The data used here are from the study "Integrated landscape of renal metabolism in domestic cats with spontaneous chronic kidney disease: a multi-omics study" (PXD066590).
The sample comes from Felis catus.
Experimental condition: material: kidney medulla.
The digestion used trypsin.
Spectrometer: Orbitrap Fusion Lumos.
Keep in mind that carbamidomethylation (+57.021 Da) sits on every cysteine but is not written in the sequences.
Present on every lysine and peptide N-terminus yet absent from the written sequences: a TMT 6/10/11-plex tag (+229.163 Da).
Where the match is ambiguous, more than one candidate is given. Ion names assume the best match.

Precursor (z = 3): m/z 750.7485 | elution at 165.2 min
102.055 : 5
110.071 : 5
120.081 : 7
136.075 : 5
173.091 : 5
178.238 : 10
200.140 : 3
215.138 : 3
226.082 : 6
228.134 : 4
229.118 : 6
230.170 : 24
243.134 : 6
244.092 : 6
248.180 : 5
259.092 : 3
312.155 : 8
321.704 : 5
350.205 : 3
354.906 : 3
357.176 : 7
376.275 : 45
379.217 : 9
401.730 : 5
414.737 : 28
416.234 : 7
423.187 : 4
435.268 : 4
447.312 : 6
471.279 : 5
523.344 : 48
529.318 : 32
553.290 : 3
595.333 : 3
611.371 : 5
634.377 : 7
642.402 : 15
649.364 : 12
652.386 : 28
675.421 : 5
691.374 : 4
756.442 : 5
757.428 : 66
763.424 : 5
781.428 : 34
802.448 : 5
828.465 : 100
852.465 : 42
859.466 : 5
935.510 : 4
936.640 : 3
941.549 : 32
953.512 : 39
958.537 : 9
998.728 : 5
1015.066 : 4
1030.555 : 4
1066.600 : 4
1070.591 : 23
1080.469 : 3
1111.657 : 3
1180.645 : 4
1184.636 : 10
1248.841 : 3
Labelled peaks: 828.465 (b6), 757.428 (b5), 523.344 (y2), 376.275 (y1), 852.465 (y5), 953.512 (y6), 781.428 (y4), 529.318 (b3), 941.549 (b7), 652.386 (y3), 230.170 (whole tag), 1070.591 (b8), 642.402 (b4), 1184.636 (b9), 416.234 (b2), 357.176 (internal LEN), 634.377 (y3-H2O), 120.081 (immonium F), 244.092 (internal EN), 226.082 (internal EN-H2O), 229.118 (internal LD), 243.134 (internal LE), 173.091 (internal TA), 102.055 (immonium E), 763.424 (y4-H2O), 1066.600 (y7), 1180.645 (y8), 228.134 (internal NL), 935.510 (y6-H2O), 215.138 (internal LT), 259.092 (internal EE), 200.140 (internal NL-CO)
Hits:
#1 DAILDALENLTAEEFK	99%
Calculated monoisotopic mass: 2249.2197 Da; Precursor mass error: +1.8 ppm; Matched intensity: 77%; Bond coverage: 14 of 15; Protein match: PYD and CARD domain containing (PYCARD, A0ABI7YZT8); Measured neutral mass: 2249.224 Da